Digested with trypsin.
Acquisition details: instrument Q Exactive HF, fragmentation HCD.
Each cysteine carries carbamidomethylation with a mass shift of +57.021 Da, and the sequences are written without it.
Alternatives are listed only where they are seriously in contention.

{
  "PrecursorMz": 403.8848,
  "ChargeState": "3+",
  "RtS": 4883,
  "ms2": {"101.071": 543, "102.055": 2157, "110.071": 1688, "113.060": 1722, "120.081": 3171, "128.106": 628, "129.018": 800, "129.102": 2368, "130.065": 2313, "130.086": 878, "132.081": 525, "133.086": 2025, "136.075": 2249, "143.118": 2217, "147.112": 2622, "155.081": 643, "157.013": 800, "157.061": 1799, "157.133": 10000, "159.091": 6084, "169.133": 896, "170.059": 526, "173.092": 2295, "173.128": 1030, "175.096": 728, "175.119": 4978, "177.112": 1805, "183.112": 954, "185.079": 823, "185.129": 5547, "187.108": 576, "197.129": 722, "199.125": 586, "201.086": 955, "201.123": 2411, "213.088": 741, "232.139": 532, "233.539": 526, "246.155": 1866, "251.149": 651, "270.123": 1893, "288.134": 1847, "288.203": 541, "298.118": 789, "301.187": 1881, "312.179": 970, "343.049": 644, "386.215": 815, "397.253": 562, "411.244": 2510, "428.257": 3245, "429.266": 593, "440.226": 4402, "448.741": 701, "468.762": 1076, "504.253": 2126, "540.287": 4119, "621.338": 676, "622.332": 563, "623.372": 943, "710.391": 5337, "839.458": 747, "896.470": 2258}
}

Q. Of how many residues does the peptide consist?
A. Peptide length = 10 residues.

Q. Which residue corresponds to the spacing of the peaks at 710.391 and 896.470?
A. Difference 186.079, in line with tryptophan (W) (residue mass 186.079).

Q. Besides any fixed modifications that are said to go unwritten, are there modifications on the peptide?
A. No reportable modification.

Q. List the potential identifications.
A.
#1 LAEWGIEVHR | 99%

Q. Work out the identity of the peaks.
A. 102.055 is imm E; 110.071 is imm H; 157.133 is a2; 159.091 is imm W; 173.092 is int. AE-CO; 175.119 is y1; 185.129 is b2; 201.086 is int. AE; 312.179 is y2; 411.244 is y3; 440.226 is y7-NH3(2+); 448.741 is y7(2+); 504.253 is y8-H2O(2+); 540.287 is y4; 710.391 is y6; 896.470 is y7